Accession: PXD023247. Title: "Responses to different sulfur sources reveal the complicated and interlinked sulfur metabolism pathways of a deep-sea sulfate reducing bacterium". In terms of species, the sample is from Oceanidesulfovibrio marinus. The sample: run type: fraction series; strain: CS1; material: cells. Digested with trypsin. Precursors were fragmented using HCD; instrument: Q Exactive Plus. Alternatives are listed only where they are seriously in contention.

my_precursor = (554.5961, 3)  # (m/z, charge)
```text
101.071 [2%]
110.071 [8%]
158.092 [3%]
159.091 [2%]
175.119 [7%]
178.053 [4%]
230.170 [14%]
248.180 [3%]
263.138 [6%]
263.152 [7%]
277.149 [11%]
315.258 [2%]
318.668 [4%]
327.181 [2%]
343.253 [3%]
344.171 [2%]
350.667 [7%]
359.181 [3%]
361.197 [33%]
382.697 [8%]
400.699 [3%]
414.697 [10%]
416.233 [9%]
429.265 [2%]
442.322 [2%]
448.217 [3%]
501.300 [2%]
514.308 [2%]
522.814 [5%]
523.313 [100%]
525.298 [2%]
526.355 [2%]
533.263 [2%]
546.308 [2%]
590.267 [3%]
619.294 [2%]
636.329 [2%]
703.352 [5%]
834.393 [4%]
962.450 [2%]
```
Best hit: (tmt)-AN(deam)HM(ox)QMLNDWR, probability 98%
Mods: a TMT 6/10/11-plex tag on the N-terminus, deamidation on N2 and oxidation on M4
Elemental formula: C67[13C]4H109N20[15N]O21S2
Calculated mass: 1660.7653 Da
Error: +0.7 ppm
Backbone bonds with an ion: 8 of 10
Measured neutral mass: 1660.766 Da
Order not shown by the fragments: A1-N2, N8-D9
Peak labels: imm(Q) at 101.071, imm(H) at 110.071, y1-NH3 at 158.092, imm(W) at 159.091, y1 at 175.119, cleaved tag at 230.170, b3²⁺ at 277.149, y2-NH3 at 344.171, b4²⁺ at 350.667, y2 at 361.197, b5²⁺ at 414.697, b2 at 416.233, a3 at 525.298, p-CH4SO³⁺ at 533.263, y4 at 590.267, b4-CH4SO at 636.329, y5 at 703.352, y6 at 834.393, y7 at 962.450